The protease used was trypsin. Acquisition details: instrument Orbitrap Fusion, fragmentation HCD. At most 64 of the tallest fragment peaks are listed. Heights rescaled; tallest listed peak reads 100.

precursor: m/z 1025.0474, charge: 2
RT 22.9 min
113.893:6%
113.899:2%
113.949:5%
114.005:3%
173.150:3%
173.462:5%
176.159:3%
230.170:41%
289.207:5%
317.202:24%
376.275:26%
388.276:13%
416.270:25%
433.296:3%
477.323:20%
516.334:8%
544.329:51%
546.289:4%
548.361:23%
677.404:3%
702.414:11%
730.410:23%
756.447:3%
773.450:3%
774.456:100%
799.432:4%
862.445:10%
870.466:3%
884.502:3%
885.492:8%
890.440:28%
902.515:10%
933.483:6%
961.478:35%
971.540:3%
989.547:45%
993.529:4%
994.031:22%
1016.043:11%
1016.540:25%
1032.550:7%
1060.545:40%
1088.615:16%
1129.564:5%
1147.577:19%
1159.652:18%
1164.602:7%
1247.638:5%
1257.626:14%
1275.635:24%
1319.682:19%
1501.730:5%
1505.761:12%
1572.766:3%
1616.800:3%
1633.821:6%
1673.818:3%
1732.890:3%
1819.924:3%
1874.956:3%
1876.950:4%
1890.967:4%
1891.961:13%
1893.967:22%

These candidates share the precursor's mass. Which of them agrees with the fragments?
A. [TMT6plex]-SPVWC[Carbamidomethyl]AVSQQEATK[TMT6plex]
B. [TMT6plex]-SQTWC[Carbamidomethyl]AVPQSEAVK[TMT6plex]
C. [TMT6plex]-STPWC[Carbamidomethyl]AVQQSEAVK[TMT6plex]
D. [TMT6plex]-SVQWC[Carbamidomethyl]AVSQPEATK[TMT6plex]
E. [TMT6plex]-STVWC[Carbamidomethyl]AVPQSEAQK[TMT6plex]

Selected: D, [TMT6plex]-SVQWC[Carbamidomethyl]AVSQPEATK[TMT6plex]. Looking at matched b and y ions, we get 9 for A, 4 for B, 4 for C, 25 for D and 5 for E.

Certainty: very high, 99%
Fragment matches:
774.456: y(5)
544.329: b(3)
989.547: y(7)
230.170: cleaved tag
1060.545: b(7)
961.478: b(6)
890.440: b(5)
376.275: y(1)
1016.540: prec-NH3 2+
416.270: b(2)
317.202: b(1)
1275.635: b(9)
548.361: y(3)
730.410: b(4)
477.323: y(2)
1147.577: b(8)
1319.682: y(10)
1159.652: y(9)
1088.615: y(8)
1257.626: b(9)-H2O
388.276: a(2)
1505.761: y(11)
702.414: a(4)
1016.043: prec-H2O 2+
862.445: a(5)
902.515: y(6)
516.334: a(3)
885.492: y(6)-NH3
1032.550: a(7)
1633.821: y(12)
933.483: a(6)
1247.638: a(9)
1129.564: b(8)-H2O
1501.730: b(11)
289.207: a(1)
756.447: y(5)-H2O
971.540: y(7)-H2O
1616.800: y(12)-NH3
884.502: y(6)-H2O
1572.766: b(12)
677.404: y(4)
1673.818: b(13)
1732.890: y(13)